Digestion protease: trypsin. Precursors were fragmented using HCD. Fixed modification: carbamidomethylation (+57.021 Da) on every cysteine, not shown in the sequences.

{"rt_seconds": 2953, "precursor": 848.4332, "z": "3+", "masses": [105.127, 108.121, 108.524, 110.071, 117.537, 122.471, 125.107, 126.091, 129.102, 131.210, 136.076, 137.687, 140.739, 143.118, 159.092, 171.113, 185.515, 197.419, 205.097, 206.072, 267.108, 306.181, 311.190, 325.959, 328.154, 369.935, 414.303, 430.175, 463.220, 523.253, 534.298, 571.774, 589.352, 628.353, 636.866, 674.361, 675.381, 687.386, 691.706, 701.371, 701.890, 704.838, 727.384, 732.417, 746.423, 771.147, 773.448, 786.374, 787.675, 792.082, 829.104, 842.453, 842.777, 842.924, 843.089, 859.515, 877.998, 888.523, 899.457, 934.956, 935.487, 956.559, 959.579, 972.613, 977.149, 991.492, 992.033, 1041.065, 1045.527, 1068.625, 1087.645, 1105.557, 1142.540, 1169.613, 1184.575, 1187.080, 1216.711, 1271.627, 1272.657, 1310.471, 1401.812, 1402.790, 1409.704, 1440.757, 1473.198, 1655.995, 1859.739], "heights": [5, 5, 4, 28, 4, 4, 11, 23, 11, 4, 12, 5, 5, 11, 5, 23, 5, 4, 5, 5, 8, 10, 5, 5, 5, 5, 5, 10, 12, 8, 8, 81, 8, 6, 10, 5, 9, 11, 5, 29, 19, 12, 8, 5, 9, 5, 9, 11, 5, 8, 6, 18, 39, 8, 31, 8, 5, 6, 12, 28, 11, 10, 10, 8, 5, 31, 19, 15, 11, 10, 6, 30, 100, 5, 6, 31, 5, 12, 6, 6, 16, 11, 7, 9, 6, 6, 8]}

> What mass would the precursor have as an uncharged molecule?
M = (m/z − 1.00728) × 3 = 2542.278 Da.

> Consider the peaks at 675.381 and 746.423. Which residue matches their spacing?
A difference of 71.042 is observed; it matches alanine (A), residue mass 71.037.

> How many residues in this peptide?
It contains 21 residues.

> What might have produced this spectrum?
[Acetyl]-KYEVLALLYHEPPEDDKASQR
Confidence: firm, 99%
Not ruled out: none

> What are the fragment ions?
589.352 y(5) | 523.253 y(9)²⁺ | 1142.540 y(10) | 571.774 y(10)²⁺ | 704.838 y(12)²⁺ | 899.457 y(15)²⁺ | 934.956 y(16)²⁺ | 991.492 y(17)²⁺ | 1105.557 y(19)²⁺ | 1187.080 y(20)²⁺ | 171.113 b(1) | 463.220 b(3) | 675.381 b(5) | 746.423 b(6) | 701.371 b(11)²⁺ | 842.453 b(7)-NH3 | 143.118 a(1) | 306.181 a(2) | 267.108 int HE | 430.175 int YHE | 110.071 immonium H | 136.076 immonium Y

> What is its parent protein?
Calsequestrin-1 (CASQ1, P31415), residues 63 to 83.